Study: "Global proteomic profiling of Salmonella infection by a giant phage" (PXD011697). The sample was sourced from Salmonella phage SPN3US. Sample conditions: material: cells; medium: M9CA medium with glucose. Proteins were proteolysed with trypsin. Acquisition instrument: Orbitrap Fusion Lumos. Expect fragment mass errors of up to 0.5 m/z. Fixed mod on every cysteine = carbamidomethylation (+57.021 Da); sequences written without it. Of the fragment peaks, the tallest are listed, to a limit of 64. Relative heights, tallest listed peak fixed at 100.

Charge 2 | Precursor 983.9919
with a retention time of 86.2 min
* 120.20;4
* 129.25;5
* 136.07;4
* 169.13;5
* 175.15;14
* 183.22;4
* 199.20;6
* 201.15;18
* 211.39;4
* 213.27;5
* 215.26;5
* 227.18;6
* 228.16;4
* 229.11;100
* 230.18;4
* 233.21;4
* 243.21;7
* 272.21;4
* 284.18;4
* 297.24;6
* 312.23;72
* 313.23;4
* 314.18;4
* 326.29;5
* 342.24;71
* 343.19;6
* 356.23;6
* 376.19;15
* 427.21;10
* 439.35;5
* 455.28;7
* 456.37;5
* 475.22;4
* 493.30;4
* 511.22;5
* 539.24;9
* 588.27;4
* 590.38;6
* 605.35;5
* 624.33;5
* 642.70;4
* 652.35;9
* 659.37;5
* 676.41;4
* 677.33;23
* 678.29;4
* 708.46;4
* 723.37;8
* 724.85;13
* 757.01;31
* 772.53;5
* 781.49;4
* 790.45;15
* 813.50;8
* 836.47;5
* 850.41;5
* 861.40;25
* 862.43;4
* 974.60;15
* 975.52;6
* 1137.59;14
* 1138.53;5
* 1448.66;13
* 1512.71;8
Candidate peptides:
  VEILPMM[Oxidation]YLALSYDHR: 60%
  VEILPM[Oxidation]MYLALSYDHR: 35%
Same sequence; the site is what is uncertain.
Assignments (top candidate):
229.11  b2
312.23  y2
342.24  b3
757.01  y12++
861.40  y7
677.33  y5
201.15  a2
974.60  y8
790.45  y6
175.15  y1
1137.59  y9
427.21  y3
1512.71  y12
813.50  y13++
455.28  b4
590.38  y4
659.37  y5-H2O
1138.53  y9 isotope
136.07  immonium Y
678.29  y5 isotope
708.46  y11++
862.43  y7 isotope